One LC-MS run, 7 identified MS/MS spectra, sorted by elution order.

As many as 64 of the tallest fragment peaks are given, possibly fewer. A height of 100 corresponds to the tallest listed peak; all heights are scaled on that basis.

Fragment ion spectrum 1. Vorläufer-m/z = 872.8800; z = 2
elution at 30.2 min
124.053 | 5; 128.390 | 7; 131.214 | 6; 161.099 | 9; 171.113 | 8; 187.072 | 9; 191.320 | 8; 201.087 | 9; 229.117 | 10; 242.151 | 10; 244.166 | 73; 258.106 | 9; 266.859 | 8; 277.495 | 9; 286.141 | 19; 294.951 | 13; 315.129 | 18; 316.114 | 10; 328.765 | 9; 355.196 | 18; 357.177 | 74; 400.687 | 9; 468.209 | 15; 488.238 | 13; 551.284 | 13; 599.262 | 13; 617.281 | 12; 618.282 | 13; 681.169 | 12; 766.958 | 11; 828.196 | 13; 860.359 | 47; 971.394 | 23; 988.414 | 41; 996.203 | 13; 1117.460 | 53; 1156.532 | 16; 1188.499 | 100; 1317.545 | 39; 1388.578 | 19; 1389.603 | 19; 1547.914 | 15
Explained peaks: y10 = 1188.499; b4 = 357.177; y2 = 244.166; y9 = 1117.460; y7 = 860.359; y8 = 988.414; y11 = 1317.545; y8-17 = 971.394; y12 = 1388.578; int(GLD) = 286.141; y3-18 = 355.196; y4 = 488.238; y5-18 = 599.262; y5 = 617.281; int(LD) = 229.117; b3 = 242.151; int(DAE) = 316.114; int(EQ) = 258.106; int(DA) = 187.072; int(AE) = 201.087; int(GL) = 171.113
Top hit: AGLDAEAEQNEEDEPK (confidence 99%)
Mods: none
Bonds covered: 10 of 15
Stretches of unproven order: A1-L3, N10-E11, D13-E14, P15-K16

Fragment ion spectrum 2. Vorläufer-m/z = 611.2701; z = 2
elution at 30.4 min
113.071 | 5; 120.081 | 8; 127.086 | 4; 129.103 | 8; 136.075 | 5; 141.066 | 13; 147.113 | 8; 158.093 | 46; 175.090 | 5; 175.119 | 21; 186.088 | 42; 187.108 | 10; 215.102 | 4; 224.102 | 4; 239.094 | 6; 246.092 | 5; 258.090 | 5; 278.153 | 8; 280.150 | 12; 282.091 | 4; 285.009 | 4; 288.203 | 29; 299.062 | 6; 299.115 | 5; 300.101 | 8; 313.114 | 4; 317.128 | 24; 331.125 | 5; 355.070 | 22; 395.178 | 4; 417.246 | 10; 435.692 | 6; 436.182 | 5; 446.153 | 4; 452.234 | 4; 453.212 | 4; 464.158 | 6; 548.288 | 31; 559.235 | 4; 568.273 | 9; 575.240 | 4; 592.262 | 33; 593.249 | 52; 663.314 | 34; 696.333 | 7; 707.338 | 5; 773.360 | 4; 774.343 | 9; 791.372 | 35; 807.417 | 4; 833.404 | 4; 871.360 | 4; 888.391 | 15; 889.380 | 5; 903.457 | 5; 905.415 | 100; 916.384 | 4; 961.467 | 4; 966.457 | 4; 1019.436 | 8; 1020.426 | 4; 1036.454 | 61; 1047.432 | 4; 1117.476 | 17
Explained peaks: y8 = 905.415; y9 = 1036.454; a2 = 158.093; b2 = 186.088; y7 = 791.372; y6 = 663.314; y5 = 548.288; b3 = 317.128; y8-17 = 888.391; y4 = 417.246; y7-17 = 774.343; y9-17 = 1019.436; b3-17 = 300.101; b3-18 = 299.115; int(MN) = 246.092; y7-18 = 773.360; b9 = 1047.432; b5 = 559.235
Top hit: NAMNQDMEIGV (confidence 90%)
Mods: none
Bonds covered: 7 of 10
Stretches of unproven order: N1-A2, E8-I9, G10-V11

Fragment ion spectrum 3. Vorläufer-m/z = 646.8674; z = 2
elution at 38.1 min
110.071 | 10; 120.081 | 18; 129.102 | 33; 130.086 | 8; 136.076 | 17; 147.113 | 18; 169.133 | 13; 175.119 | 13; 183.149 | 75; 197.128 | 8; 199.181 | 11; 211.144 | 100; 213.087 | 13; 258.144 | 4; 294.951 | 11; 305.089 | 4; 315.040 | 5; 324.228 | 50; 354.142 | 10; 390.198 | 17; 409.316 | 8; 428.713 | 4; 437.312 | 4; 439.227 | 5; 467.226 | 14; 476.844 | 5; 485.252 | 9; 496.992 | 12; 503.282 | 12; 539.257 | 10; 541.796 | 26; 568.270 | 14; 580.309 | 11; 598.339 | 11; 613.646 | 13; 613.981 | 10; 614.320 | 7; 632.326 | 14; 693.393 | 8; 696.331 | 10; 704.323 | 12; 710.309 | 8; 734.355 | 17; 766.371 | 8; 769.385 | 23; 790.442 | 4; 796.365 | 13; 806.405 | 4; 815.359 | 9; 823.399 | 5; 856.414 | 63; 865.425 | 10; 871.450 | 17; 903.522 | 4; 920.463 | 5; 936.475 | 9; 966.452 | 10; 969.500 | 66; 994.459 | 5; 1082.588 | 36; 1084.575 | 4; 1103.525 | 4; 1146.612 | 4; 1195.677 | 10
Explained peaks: b2 = 211.144; a2 = 183.149; y8 = 969.500; y7 = 856.414; b3 = 324.228; y9 = 1082.588; y1-18 = 129.102; y9^2 = 541.796; y6 = 769.385; y1 = 147.113; y3 = 390.198; int(ISHE) = 467.226; y5 = 632.326; y4 = 503.282; y10^2 = 598.339; imm H = 110.071; int(SHE) = 354.142; y10 = 1195.677; y8^2 = 485.252; y1-17 = 130.086; a4 = 409.316; y5-18 = 614.320; y2-18 = 258.144; b8 = 903.522; b7 = 790.442; b4 = 437.312; y7^2 = 428.713; b10 = 1146.612
Top hit: PLIISHEINQ(+0.98)K (confidence 98%)
Mods: deamidation on Q10
Bonds covered: 9 of 10
Stretches of unproven order: N9-Q10

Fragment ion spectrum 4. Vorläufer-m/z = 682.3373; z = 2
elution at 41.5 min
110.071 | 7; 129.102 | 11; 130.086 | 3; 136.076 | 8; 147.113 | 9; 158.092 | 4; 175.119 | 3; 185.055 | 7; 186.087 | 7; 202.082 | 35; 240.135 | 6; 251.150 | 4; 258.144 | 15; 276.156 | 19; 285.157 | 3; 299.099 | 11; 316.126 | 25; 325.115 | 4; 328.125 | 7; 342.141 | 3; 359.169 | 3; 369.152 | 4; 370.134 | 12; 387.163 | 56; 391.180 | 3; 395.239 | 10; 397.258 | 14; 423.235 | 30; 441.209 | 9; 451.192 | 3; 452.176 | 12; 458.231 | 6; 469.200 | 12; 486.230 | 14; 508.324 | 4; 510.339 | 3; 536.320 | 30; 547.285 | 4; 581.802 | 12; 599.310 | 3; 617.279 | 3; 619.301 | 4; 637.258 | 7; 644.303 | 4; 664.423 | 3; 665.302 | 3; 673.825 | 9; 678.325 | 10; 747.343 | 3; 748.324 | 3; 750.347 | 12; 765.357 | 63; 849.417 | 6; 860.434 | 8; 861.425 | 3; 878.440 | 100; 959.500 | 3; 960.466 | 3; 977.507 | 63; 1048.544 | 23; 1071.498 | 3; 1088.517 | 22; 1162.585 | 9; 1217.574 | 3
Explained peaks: y7 = 878.440; y6 = 765.357; y8 = 977.507; b4 = 387.163; b2 = 202.082; b3 = 316.126; y9 = 1048.544; b10 = 1088.517; y2 = 276.156; y2-18 = 258.144; b5 = 486.230; b4-17 = 370.134; y10^2 = 581.802; b5-17 = 469.200; y1-18 = 129.102; b3-17 = 299.099; y5 = 678.325; precursor-17^2 = 673.825; y1 = 147.113; y10 = 1162.585; y7-18 = 860.434; b2-17 = 185.055; int(NA) = 186.087; b4-18 = 369.152; y4 = 547.285; int(NA-28) = 158.092; b10-17 = 1071.498; y7-17 = 861.425; int(NAV) = 285.157; y1-17 = 130.086; a4 = 359.169; y6-18 = 747.343; y6-17 = 748.324; b6 = 599.310; y3 = 391.180; y8-18 = 959.500
Top hit: SNNAVISMRDEK (confidence 99%)
Mods: none
Bonds covered: 10 of 11
Stretches of unproven order: S1-N2

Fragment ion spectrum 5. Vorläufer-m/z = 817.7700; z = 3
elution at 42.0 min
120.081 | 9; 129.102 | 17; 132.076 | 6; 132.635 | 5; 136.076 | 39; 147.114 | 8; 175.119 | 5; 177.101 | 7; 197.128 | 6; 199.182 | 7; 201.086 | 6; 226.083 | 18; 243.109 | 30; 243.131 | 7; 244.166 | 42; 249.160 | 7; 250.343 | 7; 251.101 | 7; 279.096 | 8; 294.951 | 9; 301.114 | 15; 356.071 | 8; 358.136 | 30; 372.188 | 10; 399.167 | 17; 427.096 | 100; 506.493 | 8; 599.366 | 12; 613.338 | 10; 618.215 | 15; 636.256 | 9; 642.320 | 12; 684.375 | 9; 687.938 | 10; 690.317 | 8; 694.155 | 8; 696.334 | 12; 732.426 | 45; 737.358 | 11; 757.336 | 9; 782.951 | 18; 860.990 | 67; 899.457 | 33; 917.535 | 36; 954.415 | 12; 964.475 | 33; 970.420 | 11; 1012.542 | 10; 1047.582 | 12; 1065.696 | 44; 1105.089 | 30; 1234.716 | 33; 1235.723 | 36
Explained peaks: y15^2 = 860.990; y12^2 = 732.426; y9 = 1065.696; y16^2 = 917.535; b2 = 243.109; y19^2 = 1105.089; b3 = 358.136; b2-17 = 226.083; y13^2 = 782.951; int(PWD) = 399.167; b5 = 618.215; y5 = 599.366; y18^2 = 1047.582; b9-18 = 970.420; y1 = 175.119
Top hit: NQDMEIGVTPWDPKKIPKQAR (confidence 90%)
Mods: none
Bonds covered: 9 of 20
Stretches of unproven order: N1-Q2, M4-E5, G7-V8, P10-D12, P13-I16, P17-A20

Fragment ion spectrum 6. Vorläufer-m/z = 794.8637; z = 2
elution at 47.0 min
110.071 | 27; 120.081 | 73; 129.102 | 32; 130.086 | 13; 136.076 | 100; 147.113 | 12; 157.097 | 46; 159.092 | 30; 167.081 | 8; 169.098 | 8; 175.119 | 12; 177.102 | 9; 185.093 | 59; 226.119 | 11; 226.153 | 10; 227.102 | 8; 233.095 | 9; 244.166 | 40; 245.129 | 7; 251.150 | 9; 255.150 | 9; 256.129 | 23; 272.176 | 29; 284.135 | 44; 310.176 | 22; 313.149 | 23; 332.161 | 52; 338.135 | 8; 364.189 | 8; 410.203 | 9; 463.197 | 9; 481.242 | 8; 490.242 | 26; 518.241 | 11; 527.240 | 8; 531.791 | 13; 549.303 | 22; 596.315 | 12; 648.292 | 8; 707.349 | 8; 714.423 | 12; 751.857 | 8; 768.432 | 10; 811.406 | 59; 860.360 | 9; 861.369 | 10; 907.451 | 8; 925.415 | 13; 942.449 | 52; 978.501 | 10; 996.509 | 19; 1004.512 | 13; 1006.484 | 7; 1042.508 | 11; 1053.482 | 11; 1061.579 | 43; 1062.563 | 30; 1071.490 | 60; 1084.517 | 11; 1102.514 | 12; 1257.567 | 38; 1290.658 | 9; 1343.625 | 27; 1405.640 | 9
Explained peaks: imm F = 120.081; y9 = 1071.490; y7 = 811.406; b2 = 185.093; y8 = 942.449; b3 = 332.161; a2 = 157.097; y2 = 284.135; y10 = 1257.567; imm W = 159.092; imm H = 110.071; a4 = 490.242; y8-17 = 925.415; y5 = 596.315; b4 = 518.241; y9-18 = 1053.482; int(LH) = 251.150; int(FWE) = 463.197; y6-17 = 707.349; y9-18^2 = 527.240; b2-18 = 167.081; int(PF) = 245.129
Top hit: SPFWEMSQAQLHQ (confidence 99%)
Mods: none
Bonds covered: 7 of 12
Stretches of unproven order: S1-P2, S7-Q8, A9-L11, H12-Q13

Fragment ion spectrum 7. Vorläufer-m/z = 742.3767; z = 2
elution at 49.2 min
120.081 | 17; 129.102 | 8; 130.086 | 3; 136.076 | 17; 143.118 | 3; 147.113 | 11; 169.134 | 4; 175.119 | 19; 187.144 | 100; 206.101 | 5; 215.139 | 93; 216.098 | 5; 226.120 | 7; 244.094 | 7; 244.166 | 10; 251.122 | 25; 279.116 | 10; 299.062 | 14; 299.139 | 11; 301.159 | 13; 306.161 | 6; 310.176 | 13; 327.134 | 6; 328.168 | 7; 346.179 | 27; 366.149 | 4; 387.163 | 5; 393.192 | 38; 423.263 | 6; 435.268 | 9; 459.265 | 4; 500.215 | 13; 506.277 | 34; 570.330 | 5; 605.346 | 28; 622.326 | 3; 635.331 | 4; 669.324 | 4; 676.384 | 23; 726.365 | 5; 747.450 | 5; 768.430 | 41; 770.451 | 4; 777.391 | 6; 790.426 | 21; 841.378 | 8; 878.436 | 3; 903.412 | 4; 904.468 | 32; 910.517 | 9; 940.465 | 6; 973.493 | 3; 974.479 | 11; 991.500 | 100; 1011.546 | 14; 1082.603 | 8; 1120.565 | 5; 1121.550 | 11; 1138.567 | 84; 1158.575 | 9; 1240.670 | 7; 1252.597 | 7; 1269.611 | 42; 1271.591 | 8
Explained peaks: a2 = 187.144; y9 = 991.500; b2 = 215.139; y10 = 1138.567; y11 = 1269.611; y3 = 393.192; y4 = 506.277; y8 = 904.468; y5 = 605.346; b3 = 346.179; int(MF-28) = 251.122; y6 = 676.384; y7 = 790.426; y1 = 175.119; imm F = 120.081; y9-17 = 974.479; y10-17 = 1121.550; int(MF) = 279.116; b3-18 = 328.168; y2 = 306.161; y10-18 = 1120.565; int(SNNA) = 387.163; int(MFS) = 366.149; y9-18 = 973.493
Top hit: TLMFSNNAVISMR (confidence 99%)
Mods: none
Bonds covered: 11 of 12
Stretches of unproven order: T1-L2

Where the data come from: The sample derives from Homo sapiens. MS2 fragmentation method: HCD.